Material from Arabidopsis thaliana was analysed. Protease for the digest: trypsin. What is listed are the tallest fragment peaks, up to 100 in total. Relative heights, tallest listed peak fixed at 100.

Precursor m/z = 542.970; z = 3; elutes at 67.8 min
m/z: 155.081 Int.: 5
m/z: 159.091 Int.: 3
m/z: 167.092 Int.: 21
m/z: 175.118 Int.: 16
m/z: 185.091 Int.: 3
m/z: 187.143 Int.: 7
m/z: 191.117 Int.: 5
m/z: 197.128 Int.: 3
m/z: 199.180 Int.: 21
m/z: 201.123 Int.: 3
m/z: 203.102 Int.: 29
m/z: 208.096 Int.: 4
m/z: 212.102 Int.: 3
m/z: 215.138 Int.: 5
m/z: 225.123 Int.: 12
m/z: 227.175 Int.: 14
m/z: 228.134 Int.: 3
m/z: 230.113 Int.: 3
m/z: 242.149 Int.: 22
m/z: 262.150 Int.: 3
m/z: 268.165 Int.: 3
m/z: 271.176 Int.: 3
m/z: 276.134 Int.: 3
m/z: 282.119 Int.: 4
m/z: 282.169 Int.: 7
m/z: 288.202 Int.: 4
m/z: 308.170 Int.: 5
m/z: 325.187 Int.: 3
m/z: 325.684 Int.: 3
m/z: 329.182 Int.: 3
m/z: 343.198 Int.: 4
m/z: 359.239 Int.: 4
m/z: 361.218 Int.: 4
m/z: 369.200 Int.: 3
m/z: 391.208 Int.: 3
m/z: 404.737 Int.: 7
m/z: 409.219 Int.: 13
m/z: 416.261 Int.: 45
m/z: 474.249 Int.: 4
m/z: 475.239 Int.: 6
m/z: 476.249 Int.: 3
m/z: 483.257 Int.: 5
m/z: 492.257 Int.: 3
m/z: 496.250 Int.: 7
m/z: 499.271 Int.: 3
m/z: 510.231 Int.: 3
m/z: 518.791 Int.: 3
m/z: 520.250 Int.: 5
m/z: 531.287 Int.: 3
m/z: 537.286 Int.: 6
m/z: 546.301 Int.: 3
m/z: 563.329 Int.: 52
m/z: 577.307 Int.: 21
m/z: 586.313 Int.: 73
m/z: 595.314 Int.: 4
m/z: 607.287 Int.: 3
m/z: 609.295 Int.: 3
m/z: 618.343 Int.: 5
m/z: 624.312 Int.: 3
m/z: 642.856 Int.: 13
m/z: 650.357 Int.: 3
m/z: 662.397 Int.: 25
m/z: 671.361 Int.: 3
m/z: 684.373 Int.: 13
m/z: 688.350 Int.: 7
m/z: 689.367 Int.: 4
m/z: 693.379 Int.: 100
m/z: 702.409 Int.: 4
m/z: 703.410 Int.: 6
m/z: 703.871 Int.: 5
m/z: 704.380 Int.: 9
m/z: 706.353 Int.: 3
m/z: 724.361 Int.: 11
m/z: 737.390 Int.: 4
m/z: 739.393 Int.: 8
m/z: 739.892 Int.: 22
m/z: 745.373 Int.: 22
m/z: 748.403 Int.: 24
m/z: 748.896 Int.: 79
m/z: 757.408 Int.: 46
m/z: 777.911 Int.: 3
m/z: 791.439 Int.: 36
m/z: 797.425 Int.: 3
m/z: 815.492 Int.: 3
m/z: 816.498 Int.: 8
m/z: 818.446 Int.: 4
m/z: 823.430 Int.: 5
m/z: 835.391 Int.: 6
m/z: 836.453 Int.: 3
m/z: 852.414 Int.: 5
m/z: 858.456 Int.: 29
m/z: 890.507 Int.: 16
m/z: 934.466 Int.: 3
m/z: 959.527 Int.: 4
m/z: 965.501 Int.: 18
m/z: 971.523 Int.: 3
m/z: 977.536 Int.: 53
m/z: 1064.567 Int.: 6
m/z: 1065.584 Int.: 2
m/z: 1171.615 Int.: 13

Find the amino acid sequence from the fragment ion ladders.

The precursor ion at m/z 542.970 carries charge 3+, so its neutral mass is 1625.888 Da.

y series, C-terminal residue first, counted from water plus a proton (19.018):
y1 175.118: +156.100 = R
y2 288.202: +113.084 = L/I
y3 359.239: +71.037 = A
y4 416.261: +57.022 = G
y5 563.329: +147.068 = F
y6 662.397: +99.068 = V
y7 791.439: +129.042 = E
y8 890.507: +99.068 = V
y9 977.536: +87.029 = S
y10 1171.615: +194.079 = H(+57.02)
Between the last y ion and the whole peptide (MH+): 455.28 = a gap that this step does not resolve

Series: b; read from: N-terminus; start: a proton (1.007):
b2 242.149: +241.142 = a gap, perhaps L/I + Q
b3 343.198: +101.049 = T
b(n) 650.357: +307.159 = a gap that this step does not resolve
b(n) 737.390: +87.033 = S
b(n) 836.453: +99.063 = V
b(n) 965.501: +129.048 = E
b(n) 1064.567: +99.066 = V

Between the cleavages of b 343.198 and y 1171.615, by the precursor mass: 113.09 = L/I

So far the sequence reads <241.142>TLH[Carbamidomethyl]SVEVFGALR, with masses in place of the unread parts. Read L as L or I.

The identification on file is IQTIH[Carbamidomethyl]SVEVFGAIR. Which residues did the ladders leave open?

The gap of 241.142 is IQ, calculated 241.143.
The peptide's calculated mass is 1625.889 Da.

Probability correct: 90%
Matched peaks: 175.118 [y1 +R]; 288.202 [y2 +I]; 359.239 [y3 +A]; 416.261 [y4 +G]; 563.329 [y5 +F]; 282.169 [y5^2]; 662.397 [y6 +V]; 791.439 [y7 +E]; 890.507 [y8 +V]; 977.536 [y9 +S]; 1171.615 [y10 +H[Carbamidomethyl]]; 586.313 [y10^2]; 642.856 [y11^2 +I]; 693.379 [y12^2 +T]; 757.408 [y13^2 +Q]; 242.149 [b2 +IQ]; 343.198 [b3 +T]; 650.357 [b5 +IH[Carbamidomethyl]]; 325.684 [b5^2]; 737.390 [b6 +S]; 369.200 [b6^2]; 836.453 [b7 +V]; 965.501 [b8 +E]; 483.257 [b8^2]; 1064.567 [b9 +V]; 271.176 [y2-NH3]; 546.301 [y5-NH3]; 959.527 [y9-H2O]; 577.307 [y10-H2O^2]; 684.373 [y12-H2O^2]; 748.403 [y13-H2O^2]; 748.896 [y13-NH3^2]; 225.123 [b2-NH3]; 325.187 [b3-H2O]; 818.446 [b7-H2O]; 474.249 [b8-H2O^2]; 187.143 [TI-CO internal]; 197.128 [TI-H2O internal]; 212.102 [QT-H2O internal]; 215.138 [TI internal]; 230.113 [QT internal]; 276.134 [FGA internal]; 282.119 [H[Carbamidomethyl]S internal]; 308.170 [IH[Carbamidomethyl] internal]; 391.208 [TIH[Carbamidomethyl]-H2O internal]; 409.219 [TIH[Carbamidomethyl] internal]; 496.250 [TIH[Carbamidomethyl]S internal]; 510.231 [H[Carbamidomethyl]SVE internal]